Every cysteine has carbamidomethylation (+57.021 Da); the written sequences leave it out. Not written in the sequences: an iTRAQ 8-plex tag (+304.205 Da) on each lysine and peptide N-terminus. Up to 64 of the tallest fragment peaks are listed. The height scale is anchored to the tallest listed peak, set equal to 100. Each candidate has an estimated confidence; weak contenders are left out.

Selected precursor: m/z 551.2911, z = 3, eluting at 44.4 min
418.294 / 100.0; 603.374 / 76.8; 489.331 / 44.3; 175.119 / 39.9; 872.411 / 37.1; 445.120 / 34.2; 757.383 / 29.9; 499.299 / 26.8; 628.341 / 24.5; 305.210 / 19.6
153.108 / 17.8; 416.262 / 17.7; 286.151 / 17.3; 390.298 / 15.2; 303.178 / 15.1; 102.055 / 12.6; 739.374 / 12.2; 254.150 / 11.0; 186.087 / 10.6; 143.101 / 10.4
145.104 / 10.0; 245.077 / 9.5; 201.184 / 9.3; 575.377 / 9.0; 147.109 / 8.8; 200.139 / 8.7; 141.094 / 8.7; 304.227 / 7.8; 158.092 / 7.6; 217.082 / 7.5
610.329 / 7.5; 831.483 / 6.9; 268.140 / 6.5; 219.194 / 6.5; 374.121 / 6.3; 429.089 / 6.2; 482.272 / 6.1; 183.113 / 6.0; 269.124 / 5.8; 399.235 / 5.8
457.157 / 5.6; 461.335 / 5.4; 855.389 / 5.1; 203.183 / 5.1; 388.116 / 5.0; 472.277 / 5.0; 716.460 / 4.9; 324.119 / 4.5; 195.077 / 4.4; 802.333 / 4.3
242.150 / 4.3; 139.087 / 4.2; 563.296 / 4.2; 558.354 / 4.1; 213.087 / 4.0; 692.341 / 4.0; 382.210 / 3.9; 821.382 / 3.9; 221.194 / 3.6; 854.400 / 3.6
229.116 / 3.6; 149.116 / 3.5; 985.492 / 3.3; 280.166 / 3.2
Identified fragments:
y1 175.119
y2 303.178
y3 416.262
y4 563.296
y5 692.341
y6 821.382
b1 418.294
b2 489.331
b3 603.374
b4 716.460
b5 831.483
y1-NH3 158.092
y2-NH3 286.151
y3-NH3 399.235
y4-CH4SO 499.299
y5-CH4SO 628.341
y6-CH4SO 757.383
y7-CH4SO 872.411
y8-CH4SO 985.492
a1 390.298
a2 461.335
a3 575.377
internal AN 186.087
internal DE-CO 217.082
internal ID 229.116
internal LQ 242.150
internal DE 245.077
internal DEE 374.121
immonium E 102.055
whole tag 305.210
Best match: LANIDEEM[+15.9949]LQR 99%
PTMs: oxidation on M8 | Molecular formula: C62[13C]7H118N19[15N]O24S | Monoisotopic mass: 1650.8554 Da | Precursor mass error: -2.4 ppm | Explained intensity: 69% | Bonds covered: 10 of 10

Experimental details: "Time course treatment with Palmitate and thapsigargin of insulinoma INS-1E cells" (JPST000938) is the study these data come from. Sample from Rattus rattus. Recorded for this sample: material: INS-1E insulinoma cells; strain: INS-1E. Protease for the digest: trypsin. Fragment spectra were generated by HCD and measured on LTQ Orbitrap Velos.